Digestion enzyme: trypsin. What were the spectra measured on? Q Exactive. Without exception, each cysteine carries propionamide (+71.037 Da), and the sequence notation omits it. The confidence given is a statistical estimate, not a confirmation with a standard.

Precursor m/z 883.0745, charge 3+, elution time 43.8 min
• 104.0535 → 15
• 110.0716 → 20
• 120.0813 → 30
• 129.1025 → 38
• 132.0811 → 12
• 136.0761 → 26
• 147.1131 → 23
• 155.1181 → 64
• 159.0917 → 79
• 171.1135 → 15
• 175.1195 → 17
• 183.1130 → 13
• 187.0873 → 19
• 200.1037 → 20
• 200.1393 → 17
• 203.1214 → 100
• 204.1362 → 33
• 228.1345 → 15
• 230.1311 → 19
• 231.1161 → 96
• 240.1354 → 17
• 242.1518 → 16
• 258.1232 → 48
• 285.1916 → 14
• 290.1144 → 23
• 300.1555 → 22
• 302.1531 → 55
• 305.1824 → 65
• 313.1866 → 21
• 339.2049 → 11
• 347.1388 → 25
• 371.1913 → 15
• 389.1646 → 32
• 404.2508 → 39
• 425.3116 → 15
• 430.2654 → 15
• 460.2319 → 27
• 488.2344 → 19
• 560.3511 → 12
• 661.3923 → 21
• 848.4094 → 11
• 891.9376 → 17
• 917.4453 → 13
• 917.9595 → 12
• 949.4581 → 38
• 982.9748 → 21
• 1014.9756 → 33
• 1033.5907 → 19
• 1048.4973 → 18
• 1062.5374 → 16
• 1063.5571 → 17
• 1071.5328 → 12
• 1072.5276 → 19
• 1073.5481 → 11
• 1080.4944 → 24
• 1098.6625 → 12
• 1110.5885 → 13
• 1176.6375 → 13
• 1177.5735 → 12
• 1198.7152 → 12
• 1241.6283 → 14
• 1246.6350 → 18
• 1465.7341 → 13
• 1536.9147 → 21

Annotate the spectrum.
a2 at 203.1214, b2 at 231.1161, imm W at 159.0917, y3 at 305.1824, b3 at 302.1531, int AW at 258.1232, y4 at 404.2508, y18++ at 949.4581, y1-H2O at 129.1025, y19++ at 1014.9756, y2 at 204.1362, int MAW at 389.1646, imm Y at 136.0761, y20++ at 1080.4944, y1 at 147.1131, y7 at 661.3923, y19-CH4SO++ at 982.9748, imm H at 110.0716, b4 at 488.2344, y11 at 1033.5907, int AW-CO at 230.1311, y20-CH4SO++ at 1048.4973, y17++ at 891.9376, imm M at 104.0535

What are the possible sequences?
1. VMAWMMDTYSM[Oxidation]NHGTTITGVVTGK - 0.98

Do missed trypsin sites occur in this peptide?
Missed cleavages: none.